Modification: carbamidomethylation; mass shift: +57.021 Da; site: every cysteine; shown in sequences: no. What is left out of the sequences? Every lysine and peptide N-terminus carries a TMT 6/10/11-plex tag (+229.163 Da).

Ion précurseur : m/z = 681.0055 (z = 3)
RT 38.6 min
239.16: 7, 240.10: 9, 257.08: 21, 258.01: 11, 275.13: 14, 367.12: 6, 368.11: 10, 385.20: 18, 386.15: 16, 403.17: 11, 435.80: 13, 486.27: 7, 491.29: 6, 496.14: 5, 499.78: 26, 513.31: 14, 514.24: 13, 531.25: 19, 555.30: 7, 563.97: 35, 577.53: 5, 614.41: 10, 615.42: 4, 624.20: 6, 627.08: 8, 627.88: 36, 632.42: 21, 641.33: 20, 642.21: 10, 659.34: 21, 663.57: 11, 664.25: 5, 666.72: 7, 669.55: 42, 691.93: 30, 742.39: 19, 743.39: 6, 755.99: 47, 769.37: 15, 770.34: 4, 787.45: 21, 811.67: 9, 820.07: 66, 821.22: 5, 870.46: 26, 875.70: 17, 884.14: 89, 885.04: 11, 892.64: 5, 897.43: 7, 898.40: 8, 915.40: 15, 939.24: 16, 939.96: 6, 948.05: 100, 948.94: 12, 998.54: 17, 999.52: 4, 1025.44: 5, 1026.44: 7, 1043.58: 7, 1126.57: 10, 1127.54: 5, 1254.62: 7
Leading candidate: QQQQQQQQQQQQQQ, probability 0.99
Calculated monoisotopic mass: 2039.9936 Da
Error: +0.5 ppm
Bonds covered: 12 of 13
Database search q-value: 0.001
Neutral mass: 2039.995 Da
Specificity: one end was not made by the enzyme
Order not shown by the fragments: Q1-Q2
Interpreted peaks: y2-18 257.08, y2 275.13, y3-18 385.20, y3 403.17, b5(2+) 435.80, b2 486.27, b6(2+) 499.78, y4-18 or y8-18(2+) 513.31, y4 531.25, b7(2+) 563.97, b3 614.41, b3 M+1 615.42, b8(2+) 627.88, y5-18 641.33, y5-18 M+1 642.21, y5 659.34, b9(2+) 691.93, b4 742.39, b4 M+1 743.39, b10(2+) 755.99, y6-18 769.37, y6 787.45, b11(2+) 820.07, b5 870.46, b12(2+) 884.14, y7-17 898.40, y7 915.40, b13-18(2+) 939.24, b13(2+) 948.05, b6 998.54, b6 M+1 999.52, y8-17 1026.44, y8 1043.58, b7 1126.57, b7 M+1 1127.54, b8 1254.62

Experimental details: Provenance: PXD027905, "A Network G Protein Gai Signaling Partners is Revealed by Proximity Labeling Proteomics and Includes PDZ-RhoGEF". Material from Homo sapiens was analysed. Cleavage enzyme: trypsin. Fragmentation by CID; spectra measured on Orbitrap Fusion. MS2 resolution: low (0.5 m/z tolerance).